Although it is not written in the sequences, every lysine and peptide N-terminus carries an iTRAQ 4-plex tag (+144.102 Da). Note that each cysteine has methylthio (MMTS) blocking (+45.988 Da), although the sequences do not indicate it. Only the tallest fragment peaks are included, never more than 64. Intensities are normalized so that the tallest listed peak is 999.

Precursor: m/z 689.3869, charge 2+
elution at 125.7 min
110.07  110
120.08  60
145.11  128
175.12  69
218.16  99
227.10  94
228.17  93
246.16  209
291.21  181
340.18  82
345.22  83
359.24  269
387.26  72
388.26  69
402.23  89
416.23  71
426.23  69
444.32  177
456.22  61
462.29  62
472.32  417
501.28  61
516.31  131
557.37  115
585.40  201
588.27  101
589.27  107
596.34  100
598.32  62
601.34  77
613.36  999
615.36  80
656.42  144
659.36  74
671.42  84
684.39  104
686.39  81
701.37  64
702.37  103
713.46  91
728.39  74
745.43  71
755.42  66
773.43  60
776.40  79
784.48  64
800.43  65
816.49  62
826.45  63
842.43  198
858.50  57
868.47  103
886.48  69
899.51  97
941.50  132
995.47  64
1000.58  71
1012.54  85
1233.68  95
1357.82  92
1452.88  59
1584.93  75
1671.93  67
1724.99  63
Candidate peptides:
* TVVIDFDVGLR, probability 0.90
Modified residues: only the fixed ones; Monoisotopic mass: 1376.7786 Da; Precursor mass error: -14.0 ppm; Matched intensity: 8%; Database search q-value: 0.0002
Peak annotations:
246.16  b1
557.37  b4
218.16  a1
175.12  y1
120.08  imm F

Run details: The sample is from Acidithiobacillus ferrooxidans ATCC 53993. Sample details: strain: ATCC 53993; material: cells; itraq mix: control (114), adapted to 100 mM CdSO4 (115), 60 min shock in 75 mM CdSO4 (116). The protease used was trypsin. Acquired on TripleTOF 5600.